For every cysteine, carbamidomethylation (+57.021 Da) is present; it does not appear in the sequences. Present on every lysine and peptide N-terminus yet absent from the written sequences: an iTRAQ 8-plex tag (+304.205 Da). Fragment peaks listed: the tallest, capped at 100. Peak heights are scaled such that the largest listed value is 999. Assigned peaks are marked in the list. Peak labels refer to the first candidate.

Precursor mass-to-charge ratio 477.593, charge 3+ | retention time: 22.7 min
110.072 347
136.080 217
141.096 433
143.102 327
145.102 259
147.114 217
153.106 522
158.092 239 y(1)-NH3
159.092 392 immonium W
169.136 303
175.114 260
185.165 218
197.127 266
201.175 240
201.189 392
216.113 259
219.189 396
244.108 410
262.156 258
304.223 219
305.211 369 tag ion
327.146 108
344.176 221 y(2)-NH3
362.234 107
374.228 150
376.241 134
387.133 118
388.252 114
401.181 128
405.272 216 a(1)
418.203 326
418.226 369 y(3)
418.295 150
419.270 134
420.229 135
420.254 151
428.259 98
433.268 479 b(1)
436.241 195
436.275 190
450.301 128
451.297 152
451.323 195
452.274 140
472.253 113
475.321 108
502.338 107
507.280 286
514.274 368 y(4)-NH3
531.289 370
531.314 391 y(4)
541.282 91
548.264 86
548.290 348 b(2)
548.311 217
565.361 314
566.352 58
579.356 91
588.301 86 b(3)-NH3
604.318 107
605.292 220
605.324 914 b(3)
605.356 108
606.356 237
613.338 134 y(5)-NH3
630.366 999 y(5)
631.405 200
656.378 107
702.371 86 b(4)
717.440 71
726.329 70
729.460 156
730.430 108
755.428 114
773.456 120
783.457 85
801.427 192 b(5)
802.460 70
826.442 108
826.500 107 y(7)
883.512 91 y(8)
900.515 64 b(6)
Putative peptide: QDGPVVLGWR (99%)
Modifications: only the fixed ones | Calculated monoisotopic mass: 1429.7985 Da | Matched intensity: 33% | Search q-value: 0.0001 | Protein match: Uncharacterized protein (Ahy_A03g015020, A0A445DZ79) | Protein positions: 230-239 | Organism: Arachis hypogaea | Measured neutral mass: 1429.757 Da | Order not fixed by the main ion series: G8-R10

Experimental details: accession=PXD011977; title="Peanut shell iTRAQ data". Organism of origin: Arachis hypogaea. Experimental condition: run type: fraction series; material: shell; extract: high-pH reversed-phase peptide fraction; itraq channels: mixed treatment conditions. Digestion enzyme: trypsin. MS/MS acquired on TripleTOF 5600.